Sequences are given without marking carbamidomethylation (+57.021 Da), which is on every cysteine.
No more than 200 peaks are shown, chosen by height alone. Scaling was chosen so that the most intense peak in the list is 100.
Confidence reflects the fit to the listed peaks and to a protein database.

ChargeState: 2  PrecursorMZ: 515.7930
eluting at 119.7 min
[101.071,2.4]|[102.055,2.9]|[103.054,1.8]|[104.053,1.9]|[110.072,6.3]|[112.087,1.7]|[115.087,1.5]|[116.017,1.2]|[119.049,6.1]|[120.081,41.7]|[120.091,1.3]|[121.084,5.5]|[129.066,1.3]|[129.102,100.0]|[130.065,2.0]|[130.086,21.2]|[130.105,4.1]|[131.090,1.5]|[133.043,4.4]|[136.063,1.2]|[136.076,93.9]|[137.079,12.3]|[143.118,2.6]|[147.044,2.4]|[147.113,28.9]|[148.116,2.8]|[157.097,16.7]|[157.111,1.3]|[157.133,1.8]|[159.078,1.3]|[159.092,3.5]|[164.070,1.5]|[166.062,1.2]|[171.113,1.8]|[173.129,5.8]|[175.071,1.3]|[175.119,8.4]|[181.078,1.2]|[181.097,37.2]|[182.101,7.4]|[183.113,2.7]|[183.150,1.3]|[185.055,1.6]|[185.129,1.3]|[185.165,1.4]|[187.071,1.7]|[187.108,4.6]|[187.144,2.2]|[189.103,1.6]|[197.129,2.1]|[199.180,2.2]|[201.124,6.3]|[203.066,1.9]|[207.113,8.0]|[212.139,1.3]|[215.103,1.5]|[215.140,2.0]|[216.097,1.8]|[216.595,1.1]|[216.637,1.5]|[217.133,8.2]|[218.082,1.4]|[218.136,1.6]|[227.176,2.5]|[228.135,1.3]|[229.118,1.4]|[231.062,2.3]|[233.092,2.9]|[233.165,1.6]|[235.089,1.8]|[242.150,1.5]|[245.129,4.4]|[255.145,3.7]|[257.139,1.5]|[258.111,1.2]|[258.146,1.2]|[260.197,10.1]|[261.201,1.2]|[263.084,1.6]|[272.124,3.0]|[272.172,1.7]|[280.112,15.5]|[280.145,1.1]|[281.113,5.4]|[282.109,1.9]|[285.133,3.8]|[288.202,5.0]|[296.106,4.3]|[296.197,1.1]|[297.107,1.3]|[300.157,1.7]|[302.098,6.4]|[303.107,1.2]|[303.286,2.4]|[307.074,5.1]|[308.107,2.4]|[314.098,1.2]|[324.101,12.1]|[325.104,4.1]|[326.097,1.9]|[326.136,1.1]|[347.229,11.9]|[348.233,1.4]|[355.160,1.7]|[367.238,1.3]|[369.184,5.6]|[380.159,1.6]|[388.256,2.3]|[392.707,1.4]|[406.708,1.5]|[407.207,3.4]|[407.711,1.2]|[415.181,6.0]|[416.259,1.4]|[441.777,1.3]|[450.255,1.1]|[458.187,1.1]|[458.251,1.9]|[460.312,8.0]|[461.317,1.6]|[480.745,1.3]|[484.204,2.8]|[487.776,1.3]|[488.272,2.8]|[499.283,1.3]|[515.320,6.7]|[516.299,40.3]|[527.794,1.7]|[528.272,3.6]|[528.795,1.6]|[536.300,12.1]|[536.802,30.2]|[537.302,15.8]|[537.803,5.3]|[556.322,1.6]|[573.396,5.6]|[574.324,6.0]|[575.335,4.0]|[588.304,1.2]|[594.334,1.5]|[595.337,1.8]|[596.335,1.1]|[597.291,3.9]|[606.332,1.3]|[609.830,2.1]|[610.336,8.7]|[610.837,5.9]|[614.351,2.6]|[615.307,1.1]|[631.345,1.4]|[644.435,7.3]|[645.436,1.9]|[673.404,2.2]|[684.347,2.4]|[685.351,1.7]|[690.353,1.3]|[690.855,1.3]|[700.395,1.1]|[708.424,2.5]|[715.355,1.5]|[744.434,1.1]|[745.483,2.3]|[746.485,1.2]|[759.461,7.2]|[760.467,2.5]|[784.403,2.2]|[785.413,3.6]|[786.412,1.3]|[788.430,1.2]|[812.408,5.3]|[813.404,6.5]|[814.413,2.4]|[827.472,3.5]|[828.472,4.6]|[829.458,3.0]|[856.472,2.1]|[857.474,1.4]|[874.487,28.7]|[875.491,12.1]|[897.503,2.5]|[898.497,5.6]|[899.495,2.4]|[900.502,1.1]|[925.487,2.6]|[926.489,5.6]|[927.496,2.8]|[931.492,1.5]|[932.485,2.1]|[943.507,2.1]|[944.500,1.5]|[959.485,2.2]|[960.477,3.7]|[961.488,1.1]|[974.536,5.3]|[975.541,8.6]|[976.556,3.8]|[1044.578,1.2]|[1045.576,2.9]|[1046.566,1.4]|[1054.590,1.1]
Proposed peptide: GVDDALLSLK
ID confidence: confident, 99%
Modifications: none
Theoretical neutral mass: 1029.5706 Da
Error: +0.8 ppm
Matched intensity: 29%
Bond coverage: 8 of 9
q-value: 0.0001
Protein: Glutamate receptor ionotropic, NMDA 2B (GRIN2B, Q13224)
Taxon: Homo sapiens
Order not fixed by the main ion series: G1-V2
Labelled peaks: 129.10 a2; 147.11 y1; 874.49 y8; 130.09 y1-NH3; 157.10 b2; 875.49 y8 isotope; 347.23 y3; 260.20 y2; 460.31 y4; 644.44 y6; 759.46 y7; 302.10 int(DDA); 415.18 int(DDAL); 573.40 y5; 130.11 a2 isotope; 272.12 b3; 148.12 y1 isotope; 760.47 y7 isotope; 856.47 y8-H2O; 645.44 y6 isotope; 300.16 int(DAL); 461.32 y4 isotope; 131.09 y1-NH3 isotope; 348.23 y3 isotope; 857.47 y8-H2O isotope; 261.20 y2 isotope; 458.19 b5
Looks chimeric with: YCFPFGRPEGALK [z=3] - 324.10 b2; 388.26 y4; 614.35 y6; 827.47 y8; 974.54 y9

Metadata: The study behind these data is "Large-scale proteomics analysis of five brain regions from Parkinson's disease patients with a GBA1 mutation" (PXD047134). Sample origin: Homo sapiens. Sample details: material: brain tissue; clinical group: idiopathic Parkinson's disease. The protease used was trypsin. Precursors were fragmented using HCD; instrument: Q Exactive HF.